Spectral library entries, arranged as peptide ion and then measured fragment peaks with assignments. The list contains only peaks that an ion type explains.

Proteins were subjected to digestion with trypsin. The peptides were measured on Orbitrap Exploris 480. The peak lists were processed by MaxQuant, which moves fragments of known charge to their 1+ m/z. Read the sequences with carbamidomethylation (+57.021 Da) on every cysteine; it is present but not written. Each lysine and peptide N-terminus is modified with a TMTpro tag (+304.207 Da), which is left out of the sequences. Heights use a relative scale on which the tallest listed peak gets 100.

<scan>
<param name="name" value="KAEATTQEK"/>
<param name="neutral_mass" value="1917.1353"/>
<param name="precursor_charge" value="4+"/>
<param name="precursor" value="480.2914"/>
<mz>201.0862 212.1023 226.1627 230.1127 281.6785 305.2131 451.3183 580.3600 690.4081 691.3922 708.4194 737.5136 808.5490 909.5978 937.5938 980.6345 1008.6294 1081.6819 1091.6659 1109.6768 1182.7289 1192.7136 1210.7238 1338.7812</mz>
<ab>2 3 4 6 7 11 64 45 13 17 9 26 40 12 100 17 75 11 45 46 4 22 10 4</ab>
<assignment>"internal AE" "internal TQ-H2O" "y1^2" "internal TQ" "y2-H2O^2" "intact tag" "y1" "y2" "y3-H2O" "y3-NH3" "y3" "b1" "b2" "a3" "b3" "a4" "b4" "a5" "b5-H2O" "b5" "a6" "b6-H2O" "b6" "b7"</assignment>
</scan>
Confidence: 0.99

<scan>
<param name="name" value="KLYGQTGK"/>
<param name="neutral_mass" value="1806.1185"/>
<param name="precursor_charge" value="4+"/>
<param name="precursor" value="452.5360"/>
<mz>136.0752 305.2136 508.3399 609.3871 737.5146 822.6022 850.5984 985.6666 1013.6610 1070.6823 1198.7421</mz>
<ab>67 42 54 14 70 22 100 14 40 29 21</ab>
<assignment>"imm. Y" "intact tag" "y2" "y3" "b1" "a2" "b2" "a3" "b3" "b4" "b5"</assignment>
</scan>
Confidence: 0.99

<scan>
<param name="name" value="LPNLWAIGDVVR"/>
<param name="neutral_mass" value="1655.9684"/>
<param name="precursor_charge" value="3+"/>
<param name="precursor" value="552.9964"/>
<mz>158.0920 159.0914 175.1186 199.1437 212.1023 230.1284 257.1603 258.1227 272.1232 274.1870 286.1389 305.2137 357.1765 373.2550 385.2071 390.3027 418.2976 488.2814 545.3032 601.3984 629.3929 658.3871 712.3969 714.4825 729.4239 742.4770 915.5021 928.5568 999.5933 1028.5852</mz>
<ab>3 100 17 1 6 3 7 4 5 3 4 7 2 22 2 9 80 5 40 5 77 43 2 15 66 48 23 6 3 2</ab>
<assignment>"y1-NH3" "imm. W" "y1" "internal VV" "internal PN" "internal WA-CO" "y2-NH3" "internal WA" "internal GDV" "y2" "internal IGD" "intact tag" "internal AIGD" "y3" "internal IGDV" "a1" "b1" "y4" "y5" "a3" "b3" "y6" "y7-NH3" "a4" "y7" "b4" "y8" "b5" "b6" "y9"</assignment>
</scan>
Confidence: 0.99

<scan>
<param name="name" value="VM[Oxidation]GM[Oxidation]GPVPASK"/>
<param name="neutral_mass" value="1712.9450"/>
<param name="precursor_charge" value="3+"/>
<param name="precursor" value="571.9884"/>
<mz>141.1019 155.0812 169.0967 205.0635 256.1284 262.0850 305.2136 376.2869 404.2818 451.3189 487.3185 538.3509 544.3401 551.3169 591.3770 608.3382 609.3882 688.4296 691.3745 706.4386 748.3964 755.3731 784.3999 812.3950 944.5162 980.5206 1008.5146</mz>
<ab>17 16 15 4 3 2 6 8 16 14 2 45 4 20 2 42 27 7 17 100 33 34 2 62 9 4 5</ab>
<assignment>"internal PA-CO" "internal GP" "internal PA" "internal M[Oxidation]G" "internal PAS" "internal GM[Oxidation]G" "intact tag" "a1" "b1" "y1" "b2-CH4SO" "y2" "b3-CH4SO" "b2" "y3-H2O" "b3" "y3" "y4-H2O" "b4-CH4SO" "y4" "b5-CH4SO" "b4" "a5" "b5" "b7-CH4SO" "a7" "b7"</assignment>
</scan>
Confidence: 0.99

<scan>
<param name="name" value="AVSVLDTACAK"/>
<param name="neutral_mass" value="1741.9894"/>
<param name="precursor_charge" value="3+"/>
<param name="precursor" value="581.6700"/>
<mz>199.0706 204.0795 217.0813 229.1177 232.0733 305.2135 376.2505 451.3187 475.3185 522.3545 562.3503 633.4238 643.4078 661.4184 665.3580 682.3857 753.4214 774.5023 889.5284 972.5693</mz>
<ab>12 6 5 15 3 22 14 89 24 55 65 13 39 100 3 59 14 23 32 3</ab>
<assignment>"internal DT-H2O" "internal AC-CO" "internal DT" "internal LD" "internal AC" "intact tag" "b1" "y1" "b2" "y2" "b3" "a4" "b4-H2O" "b4" "y3-NH3" "y3" "y4" "b5" "b6" "b7-H2O"</assignment>
</scan>
Confidence: 0.99